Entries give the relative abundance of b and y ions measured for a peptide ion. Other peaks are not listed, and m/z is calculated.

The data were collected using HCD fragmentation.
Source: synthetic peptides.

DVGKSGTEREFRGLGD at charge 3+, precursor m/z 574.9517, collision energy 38
(134.04,31) y1
(191.07,40) y2
(215.10,86) b2
(244.13,7) b5²⁺
(272.12,8) b3
(304.15,3) y3
(361.17,4) y4
(475.25,65) y8²⁺
(487.25,6) b5
(517.27,12) y5
(539.77,9) y9²⁺
(590.29,13) y10²⁺
(618.80,135) y11²⁺
(662.32,749) y12²⁺
(664.34,56) y6
(726.37,123) y13²⁺
(754.88,999) y14²⁺
(793.38,27) y7
(795.41,3) b15²⁺
(804.41,12) y15²⁺
(949.48,3) y8

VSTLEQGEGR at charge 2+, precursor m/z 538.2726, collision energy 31
(175.12,140) y1
(187.11,251) b2
(232.14,145) y2
(288.16,105) b3
(338.16,43) y6²⁺
(361.18,58) y3
(394.70,48) y7²⁺
(401.24,35) b4
(418.20,452) y4
(445.22,128) y8²⁺
(488.74,73) y9²⁺
(546.26,607) y5
(675.31,999) y6
(788.39,474) y7
(889.44,441) y8
(976.47,344) y9

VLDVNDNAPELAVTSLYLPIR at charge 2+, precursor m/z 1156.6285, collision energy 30
(175.12,60) y1
(213.16,70) b2
(328.19,290) b3
(385.26,401) y3
(498.34,155) y4
(541.30,17) b5
(656.33,20) b6
(661.40,159) y5
(770.37,15) b7
(774.49,54) y6
(841.41,167) b8
(861.52,107) y7
(962.57,261) y8
(1061.64,204) y9
(1132.67,213) y10
(1245.76,93) y11
(1374.80,19) y12
(1471.85,999) y13
(1542.89,119) y14
(1656.93,72) y15

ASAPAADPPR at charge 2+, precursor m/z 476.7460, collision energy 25
(159.08,20) b2
(175.12,11) y1
(230.11,16) b3
(313.67,4) y6²⁺
(327.17,11) b4
(362.19,999) y7²⁺
(369.22,261) y3
(397.71,197) y8²⁺
(441.23,3) y9²⁺
(469.24,7) b6
(484.25,38) y4
(555.29,66) y5
(584.27,10) b7
(626.33,60) y6
(723.38,242) y7
(794.42,21) y8
(881.45,3) y9

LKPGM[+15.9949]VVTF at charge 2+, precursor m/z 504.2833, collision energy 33
(166.09,999) y1
(242.19,427) b2
(267.13,931) y2
(272.15,40) b5²⁺
(321.69,44) b6²⁺
(366.20,17) y3
(421.74,8) b8²⁺
(543.30,70) b5
(642.36,203) b6
(741.43,163) b7
(766.38,302) y7
(842.48,77) b8
(894.48,38) y8

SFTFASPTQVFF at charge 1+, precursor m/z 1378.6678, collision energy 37
(166.09,120) y1
(235.11,806) b2
(313.15,659) y2
(336.16,999) b3
(483.22,163) b4
(554.26,192) b5
(641.29,104) b6

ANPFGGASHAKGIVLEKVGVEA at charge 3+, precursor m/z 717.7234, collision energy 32
(186.09,620) b2
(219.10,86) y2
(283.14,161) b3
(318.17,46) y3
(430.21,63) b4
(474.26,139) y5
(602.35,237) y6
(621.38,119) y12²⁺
(656.90,66) y13²⁺
(731.39,225) y7
(832.97,158) y17²⁺
(844.48,314) y8
(861.48,999) y18²⁺
(935.02,662) y19²⁺
(943.55,293) y9
(983.54,608) y20²⁺
(1113.65,174) y11